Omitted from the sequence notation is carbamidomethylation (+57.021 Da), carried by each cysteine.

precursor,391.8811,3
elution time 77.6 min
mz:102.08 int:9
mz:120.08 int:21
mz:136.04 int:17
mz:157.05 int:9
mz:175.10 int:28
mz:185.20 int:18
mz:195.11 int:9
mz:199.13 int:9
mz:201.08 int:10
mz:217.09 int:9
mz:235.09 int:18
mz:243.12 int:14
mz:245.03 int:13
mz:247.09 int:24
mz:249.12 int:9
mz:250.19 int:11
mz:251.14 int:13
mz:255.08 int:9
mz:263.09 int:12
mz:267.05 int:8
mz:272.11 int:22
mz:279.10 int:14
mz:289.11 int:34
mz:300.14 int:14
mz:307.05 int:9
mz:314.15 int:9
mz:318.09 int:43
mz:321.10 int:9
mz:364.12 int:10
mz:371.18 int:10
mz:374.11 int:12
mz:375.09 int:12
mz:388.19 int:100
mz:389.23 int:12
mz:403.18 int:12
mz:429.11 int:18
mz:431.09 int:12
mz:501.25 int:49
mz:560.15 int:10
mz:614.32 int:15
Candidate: MDALELLVNR, secure
Modified residues: none | Formula: C50H88N14O16S | Share of listed intensity explained: 53% | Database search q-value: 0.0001 | Precursor neutral mass: 1172.621 Da | Order not fixed by the main ion series: M1-D2
Marked peaks: 157.05 = y1-18, 175.10 = y1, 247.09 = b2, 251.14 = y4^2+, 289.11 = y2, 318.09 = b3, 371.18 = y3-17, 388.19 = y3, 389.23 = y3 isotope, 403.18 = a4, 431.09 = b4, 501.25 = y4, 560.15 = b5, 614.32 = y5

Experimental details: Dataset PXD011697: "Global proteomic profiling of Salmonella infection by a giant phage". The sample originates from Salmonella phage SPN3US. The sample: material: cells; medium: M9CA medium with glucose. Protease for the digest: trypsin. Instrument for these spectra: Orbitrap Fusion Lumos. Low-resolution MS/MS; allow 0.5 m/z on fragment masses.